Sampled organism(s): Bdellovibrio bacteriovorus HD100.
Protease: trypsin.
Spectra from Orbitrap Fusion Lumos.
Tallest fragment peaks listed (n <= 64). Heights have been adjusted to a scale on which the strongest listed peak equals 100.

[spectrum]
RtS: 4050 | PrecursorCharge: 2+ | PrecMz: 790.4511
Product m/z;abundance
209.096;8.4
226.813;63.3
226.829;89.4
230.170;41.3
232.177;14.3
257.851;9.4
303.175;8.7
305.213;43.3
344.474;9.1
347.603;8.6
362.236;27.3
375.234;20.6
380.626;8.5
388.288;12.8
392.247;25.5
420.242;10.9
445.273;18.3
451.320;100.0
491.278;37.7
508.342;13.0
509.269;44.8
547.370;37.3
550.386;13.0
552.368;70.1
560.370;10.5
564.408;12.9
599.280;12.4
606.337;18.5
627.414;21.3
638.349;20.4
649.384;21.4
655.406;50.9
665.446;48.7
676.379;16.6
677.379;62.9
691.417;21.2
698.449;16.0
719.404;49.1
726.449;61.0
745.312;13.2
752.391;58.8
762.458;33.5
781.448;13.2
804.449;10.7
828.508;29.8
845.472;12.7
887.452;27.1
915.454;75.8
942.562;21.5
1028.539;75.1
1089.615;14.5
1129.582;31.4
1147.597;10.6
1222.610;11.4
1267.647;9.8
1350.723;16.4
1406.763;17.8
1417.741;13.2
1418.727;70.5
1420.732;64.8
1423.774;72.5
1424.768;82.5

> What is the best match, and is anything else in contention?
[TMTpro]-GEFNYLTK[TMTpro] (prob. 0.99)

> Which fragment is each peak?
y1 (451.320), y2 (552.368), y3 (665.446), y4 (828.508), y5 (942.562), y6 (1089.615), b1 (362.236), b2 (491.278), b3 (638.349), b4 (752.391), b5 (915.454), b6 (1028.539), b7 (1129.582), a5 (887.452), precursor-H2O²⁺ (781.448), whole tag (305.213)

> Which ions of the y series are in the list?
y1, y2, y3, y4, y5 and y6.

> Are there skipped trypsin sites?
Count: 0.

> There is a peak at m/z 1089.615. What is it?
The peak at m/z 1089.615 belongs to y6, i.e. the last 6 residues (FNYLTK), charge 1+.

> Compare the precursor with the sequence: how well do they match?
The calculated m/z comes out at 790.4524, for an error of -1.7 ppm.